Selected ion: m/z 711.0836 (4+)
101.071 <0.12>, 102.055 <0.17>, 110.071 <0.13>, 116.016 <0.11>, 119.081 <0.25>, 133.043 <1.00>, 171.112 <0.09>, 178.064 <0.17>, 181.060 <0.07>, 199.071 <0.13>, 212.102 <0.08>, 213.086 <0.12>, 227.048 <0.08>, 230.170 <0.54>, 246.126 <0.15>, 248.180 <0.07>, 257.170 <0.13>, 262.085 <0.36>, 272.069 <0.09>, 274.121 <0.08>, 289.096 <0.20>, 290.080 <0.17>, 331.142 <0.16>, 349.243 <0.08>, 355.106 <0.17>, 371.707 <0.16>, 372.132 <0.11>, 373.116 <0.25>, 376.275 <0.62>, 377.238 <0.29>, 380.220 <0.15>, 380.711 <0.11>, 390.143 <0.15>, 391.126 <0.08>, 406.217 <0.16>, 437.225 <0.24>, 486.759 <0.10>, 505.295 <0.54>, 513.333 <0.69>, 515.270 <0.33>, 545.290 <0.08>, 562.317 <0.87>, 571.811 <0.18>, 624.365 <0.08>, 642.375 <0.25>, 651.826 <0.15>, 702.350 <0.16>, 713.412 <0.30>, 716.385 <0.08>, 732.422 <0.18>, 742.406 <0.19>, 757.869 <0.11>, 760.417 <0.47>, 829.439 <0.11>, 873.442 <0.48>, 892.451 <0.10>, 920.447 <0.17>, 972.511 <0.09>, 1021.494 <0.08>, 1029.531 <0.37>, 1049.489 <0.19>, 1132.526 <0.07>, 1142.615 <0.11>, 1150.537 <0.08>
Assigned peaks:
  101.071 immonium Q
  102.055 immonium E
  110.071 immonium H
  133.043 immonium C(cam)
  171.112 internal LG
  230.170 tag ion
  246.126 internal C[Carbamidomethyl]L-CO
  257.170 y2++
  262.085 internal TC[Carbamidomethyl]
  272.069 internal C[Carbamidomethyl]E-H2O
  274.121 internal C[Carbamidomethyl]L
  289.096 internal C[Carbamidomethyl]Q
  290.080 internal C[Carbamidomethyl]E
  331.142 internal C[Carbamidomethyl]LG
  349.243 a1
  372.132 internal TC[Carbamidomethyl]Q-H2O
  373.116 internal TC[Carbamidomethyl]E-H2O
  376.275 y1
  377.238 b1
  390.143 internal TC[Carbamidomethyl]Q
  391.126 internal TC[Carbamidomethyl]E
  437.225 y5++
  486.759 y6++
  505.295 b2
  513.333 y2
  515.270 y7++
  545.290 b3-NH3
  562.317 b3
  571.811 y8++
  624.365 y3-H2O
  642.375 y3
  651.826 y9++
  702.350 y10++
  713.412 y4
  732.422 a5
  742.406 b5-H2O
  757.869 y11-NH3++
  760.417 b5
  873.442 y5
  892.451 a6
  920.447 b6
  972.511 y6
  1021.494 a7
  1029.531 y7
  1049.489 b7
  1132.526 b8-H2O
  1142.615 y8
  1150.537 b8
Best match: [TMT6plex]-FQGPTC[Carbamidomethyl]ETC[Carbamidomethyl]QTC[Carbamidomethyl]LGVC[Carbamidomethyl]AEHK[TMT6plex]
Reliability: 99%
Other contenders: n/a
Molecular formula: C112[13C]8H191N31[15N]2O38S4
Calculated monoisotopic mass: 2840.3120 Da
Precursor error: -2.3 ppm
Matched intensity: 85%
Bond coverage: 17 of 19
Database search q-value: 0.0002
Observed mass: 2840.305 Da

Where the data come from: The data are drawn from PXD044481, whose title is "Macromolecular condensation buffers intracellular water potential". Source species: Mus musculus. Experimental condition: material: primary lung fibroblasts; tmt channels: control, hypoosmotic, hyperosmotic, low temperature, high temperature (duplicates) mixed in one run. Proteins were subjected to digestion with trypsin. MS instrument: Q Exactive | fragmentation: HCD.